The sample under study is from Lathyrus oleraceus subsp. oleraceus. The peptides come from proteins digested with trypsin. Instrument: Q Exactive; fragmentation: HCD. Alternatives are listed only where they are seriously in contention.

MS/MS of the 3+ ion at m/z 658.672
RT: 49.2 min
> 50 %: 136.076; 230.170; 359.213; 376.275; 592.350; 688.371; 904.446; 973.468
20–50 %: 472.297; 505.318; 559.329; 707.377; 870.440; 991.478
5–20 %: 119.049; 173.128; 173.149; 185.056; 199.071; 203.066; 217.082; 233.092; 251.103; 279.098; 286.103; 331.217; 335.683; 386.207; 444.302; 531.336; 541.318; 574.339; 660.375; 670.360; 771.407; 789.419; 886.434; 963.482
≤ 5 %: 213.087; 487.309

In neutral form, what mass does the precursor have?
First m/z − 1.00728, then × 3: 1972.994 Da.

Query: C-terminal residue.
K (lysine).

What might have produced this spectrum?
[TMT6plex]-ELSETDSIYDSEK[TMT6plex] [high, 99%]

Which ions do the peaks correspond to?
376.275	y1 +K[TMT6plex]
505.318	y2 +E
592.350	y3 +S
707.377	y4 +D
870.440	y5 +Y
359.213	b1 +[TMT6plex]-E
472.297	b2 +L
559.329	b3 +S
688.371	b4 +E
789.419	b5 +T
904.446	b6 +D
991.478	b7 +S
487.309	y2-H2O
574.339	y3-H2O
541.318	b3-H2O
670.360	b4-H2O
771.407	b5-H2O
886.434	b6-H2O
973.468	b7-H2O
331.217	a1
444.302	a2
531.336	a3
660.375	a4
963.482	a7
185.056	int. DS-H2O
199.071	int. SE-H2O
203.066	int. DS
217.082	int. SE
251.103	int. YD-CO
279.098	int. YD
136.076	Imm-Y
230.170	tag ion

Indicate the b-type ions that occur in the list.
b1, b2, b3, b4, b5, b6 and b7.

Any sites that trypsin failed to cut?
None.

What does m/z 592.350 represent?
The signal at m/z 592.350 is annotated y3: the last 3 residues (SEK), charge 1+.